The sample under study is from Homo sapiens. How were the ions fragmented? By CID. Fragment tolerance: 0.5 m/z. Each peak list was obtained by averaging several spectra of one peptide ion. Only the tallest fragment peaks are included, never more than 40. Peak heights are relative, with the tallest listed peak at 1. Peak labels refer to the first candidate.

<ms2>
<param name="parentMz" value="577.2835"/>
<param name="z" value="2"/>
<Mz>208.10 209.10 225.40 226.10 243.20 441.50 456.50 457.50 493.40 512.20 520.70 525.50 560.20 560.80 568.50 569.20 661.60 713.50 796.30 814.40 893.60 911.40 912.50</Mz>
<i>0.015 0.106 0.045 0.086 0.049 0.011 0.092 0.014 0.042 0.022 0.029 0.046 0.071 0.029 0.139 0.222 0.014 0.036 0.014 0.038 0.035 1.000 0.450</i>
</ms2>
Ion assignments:
| m/z | ion |
|---|---|
| 493.40 | y5 |
| 713.50 | y7 |
| 814.40 | y8 |
| 911.40 | y9 |
| 456.50 | y9++ |
| 520.70 | y10++ |
| 243.20 | b2 |
| 661.60 | b6 |
| 893.60 | y9-H2O |
| 225.40 | b2-H2O |
| 226.10 | b2-NH3 |
| 568.50 | p-H2O++ |
| 912.50 | y9 13C |
Putative IDs: {"NKPTGYGSSSR": "high, 99%"}
Modifications: none
Chemical formula: C47H76N16O18
Matched intensity: 79%